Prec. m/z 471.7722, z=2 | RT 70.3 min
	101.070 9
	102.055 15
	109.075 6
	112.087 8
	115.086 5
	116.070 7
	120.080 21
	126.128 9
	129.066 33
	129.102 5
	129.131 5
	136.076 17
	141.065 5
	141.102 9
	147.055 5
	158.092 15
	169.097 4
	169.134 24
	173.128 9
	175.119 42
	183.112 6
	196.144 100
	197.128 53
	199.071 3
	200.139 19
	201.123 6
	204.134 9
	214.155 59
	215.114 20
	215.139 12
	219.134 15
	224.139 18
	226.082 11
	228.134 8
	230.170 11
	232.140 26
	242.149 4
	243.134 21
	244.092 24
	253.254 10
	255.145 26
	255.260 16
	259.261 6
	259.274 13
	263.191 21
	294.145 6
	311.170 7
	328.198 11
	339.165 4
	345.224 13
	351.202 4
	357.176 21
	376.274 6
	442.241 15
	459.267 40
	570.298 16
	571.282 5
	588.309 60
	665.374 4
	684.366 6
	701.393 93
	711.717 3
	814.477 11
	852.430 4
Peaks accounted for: y1+ +R = 175.119 | y2+ +G = 232.140 | y3+ +I = 345.224 | y4+ +N = 459.267 | y5+ +E = 588.309 | y6+ +I = 701.393 | y6++ = 351.202 | y7+ +I = 814.477 | b2+ +QI = 242.149 | y1-NH3+ = 158.092 | y2-NH3+ = 215.114 | y3-NH3+ = 328.198 | y4-NH3+ = 442.241 | y5-H2O+ = 570.298 | y5-NH3+ = 571.282 | y6-NH3+ = 684.366 | b2-H2O+ = 224.139 | a1+ = 101.070 | a2+ = 214.155 | int(NI-CO) = 200.139 | int(IE-CO) = 215.139 | int(EN-H2O) = 226.082 | int(NI) = 228.134 | int(IE) = 243.134 | int(EN) = 244.092 | int(IEN-H2O) = 339.165 | int(IEN) = 357.176 | E immonium = 102.055 | R-NH3 immonium = 112.087
ID: QIIENIGR 99%
Formula: C40H71N13O13
Theoretical neutral mass: 941.5294 Da
Matched intensity: 56%
Precursor neutral mass: 941.530 Da
Stretches of unproven order: none

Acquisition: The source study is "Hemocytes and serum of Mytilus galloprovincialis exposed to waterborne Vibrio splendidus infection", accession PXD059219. Organism of origin: Mytilus galloprovincialis. The sample: run type: fraction series; material: hemocytes; tmt mix: 5 control and 5 Vibrio splendidus infected pools; fraction: high pH fraction 1. Proteins were digested with trypsin. Note that the instrument was LTQ Orbitrap Elite.